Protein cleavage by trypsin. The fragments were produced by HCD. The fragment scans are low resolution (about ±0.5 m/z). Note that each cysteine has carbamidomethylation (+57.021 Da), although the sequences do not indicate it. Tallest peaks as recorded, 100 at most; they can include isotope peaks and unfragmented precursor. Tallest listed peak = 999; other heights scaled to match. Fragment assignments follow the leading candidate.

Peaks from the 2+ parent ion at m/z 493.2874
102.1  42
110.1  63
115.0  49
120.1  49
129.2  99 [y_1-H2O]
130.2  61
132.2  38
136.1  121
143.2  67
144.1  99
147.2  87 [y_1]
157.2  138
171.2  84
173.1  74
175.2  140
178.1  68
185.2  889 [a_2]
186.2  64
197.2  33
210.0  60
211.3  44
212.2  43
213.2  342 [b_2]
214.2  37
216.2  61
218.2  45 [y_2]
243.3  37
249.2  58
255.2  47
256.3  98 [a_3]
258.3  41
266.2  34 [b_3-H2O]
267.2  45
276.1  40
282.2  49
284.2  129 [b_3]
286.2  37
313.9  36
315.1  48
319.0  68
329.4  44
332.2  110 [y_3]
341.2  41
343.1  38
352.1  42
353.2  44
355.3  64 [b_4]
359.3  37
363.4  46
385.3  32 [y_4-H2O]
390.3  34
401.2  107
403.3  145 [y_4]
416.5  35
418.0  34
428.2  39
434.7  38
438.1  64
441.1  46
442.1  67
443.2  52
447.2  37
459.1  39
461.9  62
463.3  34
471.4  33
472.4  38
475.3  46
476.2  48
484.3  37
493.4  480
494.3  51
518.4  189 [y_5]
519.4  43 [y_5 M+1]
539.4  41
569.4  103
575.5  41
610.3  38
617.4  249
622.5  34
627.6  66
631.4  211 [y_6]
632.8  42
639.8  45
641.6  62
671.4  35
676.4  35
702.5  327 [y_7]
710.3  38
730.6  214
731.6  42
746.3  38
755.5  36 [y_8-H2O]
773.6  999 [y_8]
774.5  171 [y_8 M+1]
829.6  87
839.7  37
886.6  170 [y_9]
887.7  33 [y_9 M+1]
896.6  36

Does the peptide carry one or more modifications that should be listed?
No, there is none to report.

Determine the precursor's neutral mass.
Computed: 984.560 Da. Method: (m/z − 1.00728) × 2.

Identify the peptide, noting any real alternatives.
* VIAALDANAK | near certain